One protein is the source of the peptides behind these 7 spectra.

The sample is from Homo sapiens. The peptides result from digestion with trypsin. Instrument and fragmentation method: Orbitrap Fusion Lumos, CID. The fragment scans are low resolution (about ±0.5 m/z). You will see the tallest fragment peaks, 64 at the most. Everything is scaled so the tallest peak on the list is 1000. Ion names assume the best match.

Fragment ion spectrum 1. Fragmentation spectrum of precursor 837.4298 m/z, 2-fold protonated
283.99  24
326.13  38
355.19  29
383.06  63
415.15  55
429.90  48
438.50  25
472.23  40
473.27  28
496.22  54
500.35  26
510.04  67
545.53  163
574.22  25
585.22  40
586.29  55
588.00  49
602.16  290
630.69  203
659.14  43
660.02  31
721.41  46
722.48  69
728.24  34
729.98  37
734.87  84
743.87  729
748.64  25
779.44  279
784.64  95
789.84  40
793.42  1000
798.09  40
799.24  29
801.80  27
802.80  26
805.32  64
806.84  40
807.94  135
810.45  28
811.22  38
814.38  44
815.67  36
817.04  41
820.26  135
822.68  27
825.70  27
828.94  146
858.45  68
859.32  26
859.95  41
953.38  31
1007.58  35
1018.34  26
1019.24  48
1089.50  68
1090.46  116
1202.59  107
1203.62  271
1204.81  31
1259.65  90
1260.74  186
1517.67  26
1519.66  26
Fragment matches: y(4) = 415.15, y(5) = 472.23, y(6) = 585.22, y(9) = 953.38, b(3) = 473.27, b(4) = 574.22, b(5) = 721.41, b(6) = 858.45, b(7) = 1018.34, b(8) = 1089.50, b(8)++ = 545.53, b(9) = 1202.59, b(10) = 1259.65, b(12)++ = 743.87, b(6) M+1 = 859.32
Ranked matches:
1. [+229.1629]-GSVTFHC[+57.0215]ALGPEVA 99%

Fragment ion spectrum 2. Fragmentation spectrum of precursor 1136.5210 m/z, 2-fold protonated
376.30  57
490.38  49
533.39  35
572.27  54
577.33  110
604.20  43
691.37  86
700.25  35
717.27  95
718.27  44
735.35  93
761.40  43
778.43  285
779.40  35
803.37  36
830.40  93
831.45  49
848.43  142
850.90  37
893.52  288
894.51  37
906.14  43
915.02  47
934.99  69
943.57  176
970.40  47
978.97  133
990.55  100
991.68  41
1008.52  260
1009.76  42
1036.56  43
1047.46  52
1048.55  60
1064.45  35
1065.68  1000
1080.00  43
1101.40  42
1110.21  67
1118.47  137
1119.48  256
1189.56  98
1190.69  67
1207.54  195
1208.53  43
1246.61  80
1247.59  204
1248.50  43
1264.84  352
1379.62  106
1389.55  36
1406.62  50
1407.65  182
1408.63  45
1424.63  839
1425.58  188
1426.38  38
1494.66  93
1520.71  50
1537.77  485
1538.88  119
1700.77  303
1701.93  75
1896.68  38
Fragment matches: y(1) = 376.30, y(2) = 490.38, y(3) = 577.33, y(4) = 691.37, y(5) = 778.43, y(6) = 893.52, y(8) = 1065.68, y(11) = 1424.63, y(12) = 1537.77, y(13) = 1700.77, y(13)++ = 850.90, y(14)++ = 915.02, y(15)++ = 943.57, y(16)++ = 978.97, y(17)++ = 1036.56, y(18)++ = 1080.00, b(6) = 572.27, b(7) = 735.35, b(8) = 848.43, b(11) = 1207.54, b(13) = 1379.62, b(14) = 1494.66, b(18) = 1896.68, y(5)-NH3 = 761.40, y(8)-H2O = 1047.46, y(8)-NH3 = 1048.55, y(11)-H2O = 1406.62, y(11)-NH3 = 1407.65, y(12)-NH3 = 1520.71, b(7)-H2O = 717.27, b(8)-H2O = 830.40, b(10)-NH3 = 1119.48, b(11)-H2O = 1189.56, b(9)-H2O or y(7)-H2O = 990.55, y(7) or b(9) = 1008.52, b(10)-H2O or y(9)-H2O = 1118.47, b(12)-NH3 or y(10)-NH3 = 1247.59, y(10) or b(12) = 1264.84, y(5) M+1 = 779.40, y(6) M+1 = 894.51, b(11) M+1 = 1208.53, y(11)-NH3 M+1 = 1408.63, y(11) M+1 = 1425.58, y(12) M+1 = 1538.88, y(13) M+1 = 1701.93
Ranked matches:
1. LSDAGQYLC[+57.0215]QAGDDSNSNK[+229.1629] 99%

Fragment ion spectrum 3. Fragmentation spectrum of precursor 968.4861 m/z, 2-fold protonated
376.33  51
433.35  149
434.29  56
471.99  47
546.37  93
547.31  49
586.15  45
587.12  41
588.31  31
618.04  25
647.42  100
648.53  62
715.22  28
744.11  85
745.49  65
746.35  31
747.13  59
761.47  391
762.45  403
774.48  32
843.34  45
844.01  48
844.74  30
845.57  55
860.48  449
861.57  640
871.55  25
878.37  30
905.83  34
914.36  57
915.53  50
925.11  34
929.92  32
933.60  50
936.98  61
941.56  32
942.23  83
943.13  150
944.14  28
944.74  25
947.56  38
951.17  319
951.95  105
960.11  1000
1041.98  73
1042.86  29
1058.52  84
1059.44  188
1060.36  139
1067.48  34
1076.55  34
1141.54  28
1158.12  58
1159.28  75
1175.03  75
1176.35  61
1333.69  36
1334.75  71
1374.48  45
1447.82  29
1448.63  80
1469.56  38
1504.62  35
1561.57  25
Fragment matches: y(1) = 376.33, y(2) = 433.35, y(3) = 546.37, y(4) = 647.42, y(5) = 761.47, y(6) = 860.48, y(10) = 1333.69, y(11) = 1447.82, b(8) = 878.37, b(10) = 1076.55, y(7)-H2O = 941.56, b(6)-NH3 = 586.15, b(10)-NH3 = 1059.44, y(8) or b(10)-H2O = 1058.52, y(2) M+1 = 434.29, b(10)-NH3 M+1 = 1060.36
Ranked matches:
1. QSSGENC[+57.0215]DVVVNTLGK[+229.1629] 99%

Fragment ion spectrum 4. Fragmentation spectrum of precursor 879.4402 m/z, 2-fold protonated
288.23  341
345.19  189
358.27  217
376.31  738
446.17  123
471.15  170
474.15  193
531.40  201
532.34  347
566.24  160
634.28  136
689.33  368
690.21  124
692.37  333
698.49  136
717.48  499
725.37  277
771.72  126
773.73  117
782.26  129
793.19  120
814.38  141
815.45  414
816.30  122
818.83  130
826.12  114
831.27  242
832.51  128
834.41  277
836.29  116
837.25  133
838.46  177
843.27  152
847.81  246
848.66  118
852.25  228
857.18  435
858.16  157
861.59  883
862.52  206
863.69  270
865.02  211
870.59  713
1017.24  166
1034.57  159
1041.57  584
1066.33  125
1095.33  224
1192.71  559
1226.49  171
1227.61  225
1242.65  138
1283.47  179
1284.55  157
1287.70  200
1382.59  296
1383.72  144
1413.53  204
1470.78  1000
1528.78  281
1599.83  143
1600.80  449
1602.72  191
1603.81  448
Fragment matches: y(1) = 376.31, y(3) = 532.34, y(4) = 692.37, y(6) = 1041.57, y(7) = 1227.61, y(9) = 1413.53, b(1) = 345.19, b(2) = 474.15, b(3) = 531.40, b(4) = 717.48, b(6) = 1066.33, b(7) = 1226.49, b(8) = 1283.47, b(9) = 1382.59, y(1)-H2O = 358.27, y(9)-H2O++ = 698.49, a(2) = 446.17, a(4) = 689.33, precursor-H2O++ = 870.59, b(9) M+1 = 1383.72
Ranked matches:
1. [+229.1629]-DEGWYWC[+57.0215]GVK[+229.1629] 99%

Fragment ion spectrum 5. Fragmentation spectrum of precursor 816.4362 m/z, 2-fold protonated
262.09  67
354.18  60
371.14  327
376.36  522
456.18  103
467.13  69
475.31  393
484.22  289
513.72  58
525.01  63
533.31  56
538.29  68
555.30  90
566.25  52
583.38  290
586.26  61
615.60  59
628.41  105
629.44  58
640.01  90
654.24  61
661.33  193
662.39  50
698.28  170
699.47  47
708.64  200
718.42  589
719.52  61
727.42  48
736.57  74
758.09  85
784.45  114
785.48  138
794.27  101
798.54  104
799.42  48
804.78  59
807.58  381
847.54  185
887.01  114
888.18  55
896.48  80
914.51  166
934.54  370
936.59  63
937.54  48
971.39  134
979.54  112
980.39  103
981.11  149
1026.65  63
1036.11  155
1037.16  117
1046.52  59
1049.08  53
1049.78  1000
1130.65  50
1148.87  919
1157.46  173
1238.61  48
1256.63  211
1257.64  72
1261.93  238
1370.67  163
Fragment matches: y(1) = 376.36, y(2) = 475.31, y(3) = 661.33, y(4) = 718.42, y(5) = 847.54, y(6) = 934.54, y(7) = 1049.78, y(8) = 1148.87, y(9) = 1261.93, y(11)++ = 736.57, b(3) = 371.14, b(4) = 484.22, b(5) = 583.38, b(6) = 698.28, b(7) = 785.48, b(8) = 914.51, b(9) = 971.39, b(10) = 1157.46, b(11) = 1256.63, y(8)-H2O = 1130.65, b(3)-NH3 = 354.18, b(8)-H2O = 896.48, b(11)-H2O = 1238.61, a(4) = 456.18, a(5) = 555.30, precursor-H2O++ = 807.58, y(3) M+1 = 662.39, b(6) M+1 = 699.47, y(4) M+1 = 719.52, b(11) M+1 = 1257.64
Ranked matches:
1. C[+57.0215]PLLVDSEGWVK[+229.1629] 99%

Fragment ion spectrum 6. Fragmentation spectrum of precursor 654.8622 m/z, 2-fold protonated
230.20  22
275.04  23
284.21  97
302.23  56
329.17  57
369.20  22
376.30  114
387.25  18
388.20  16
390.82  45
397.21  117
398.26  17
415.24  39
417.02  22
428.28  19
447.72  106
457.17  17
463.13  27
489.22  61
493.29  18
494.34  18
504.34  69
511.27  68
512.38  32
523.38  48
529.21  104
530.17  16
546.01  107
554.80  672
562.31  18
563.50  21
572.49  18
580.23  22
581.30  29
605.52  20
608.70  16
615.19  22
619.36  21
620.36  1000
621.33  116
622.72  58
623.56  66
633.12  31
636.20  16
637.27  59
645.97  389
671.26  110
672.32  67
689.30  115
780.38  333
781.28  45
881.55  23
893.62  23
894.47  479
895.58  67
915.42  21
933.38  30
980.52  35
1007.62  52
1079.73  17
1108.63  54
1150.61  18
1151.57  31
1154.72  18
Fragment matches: y(1) = 376.30, y(2) = 523.38, y(3) = 620.36, y(4) = 780.38, y(4)++ = 390.82, y(5) = 894.47, y(5)++ = 447.72, y(6) = 1007.62, y(6)++ = 504.34, y(7) = 1108.63, y(7)++ = 554.80, b(3) = 302.23, b(4) = 415.24, b(5) = 529.21, b(6) = 689.30, b(8) = 933.38, y(7)-H2O++ = 546.01, b(3)-H2O = 284.21, b(4)-H2O = 397.21, b(5)-H2O = 511.27, b(6)-H2O = 671.26, b(8)-H2O = 915.42, precursor-H2O++ = 645.97, b(5) M+1 = 530.17, y(3) M+1 = 621.33, y(4) M+1 = 781.28, y(5) M+1 = 895.58
Ranked matches:
1. TVTINC[+57.0215]PFK[+229.1629] 99%

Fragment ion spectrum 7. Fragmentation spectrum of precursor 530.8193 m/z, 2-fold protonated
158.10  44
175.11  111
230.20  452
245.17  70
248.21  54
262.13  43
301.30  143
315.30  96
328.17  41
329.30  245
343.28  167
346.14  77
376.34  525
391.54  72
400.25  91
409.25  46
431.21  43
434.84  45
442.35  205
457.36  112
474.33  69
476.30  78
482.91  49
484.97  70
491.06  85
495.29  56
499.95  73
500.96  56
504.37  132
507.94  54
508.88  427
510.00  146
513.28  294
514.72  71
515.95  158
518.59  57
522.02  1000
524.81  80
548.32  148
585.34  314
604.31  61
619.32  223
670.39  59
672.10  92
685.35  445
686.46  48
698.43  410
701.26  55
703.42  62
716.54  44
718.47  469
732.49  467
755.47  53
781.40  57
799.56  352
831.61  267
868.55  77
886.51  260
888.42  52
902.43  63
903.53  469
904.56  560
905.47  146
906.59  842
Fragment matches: y(1) = 175.11, y(2) = 262.13, y(4) = 476.30, y(5) = 604.31, y(6) = 718.47, b(1) = 343.28, b(2) = 457.36, b(3) = 585.34, b(4) = 698.43, b(5) = 799.56, b(6) = 886.51, y(1)-NH3 = 158.10, y(2)-NH3 = 245.17, y(3)-NH3 = 346.14, b(5)-H2O = 781.40, b(6)-H2O = 868.55, a(1) = 315.30, precursor-H2O++ = 522.02
Ranked matches:
1. [+229.1629]-LNQLTSR 99%

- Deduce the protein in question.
  Polymeric immunoglobulin receptor (PIGR, P01833).

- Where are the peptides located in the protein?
  TVTINCPFK (147-155), LSDAGQYLCQAGDDSNSNK (212-230), GSVTFHCALGPEVA (251-264), QSSGENCDVVVNTLGK (273-288), CPLLVDSEGWVK (395-406), LNQLTSR (428-434), DEGWYWCGVK (538-547).

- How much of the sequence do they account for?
  11% of the protein: 87 of 764 residues.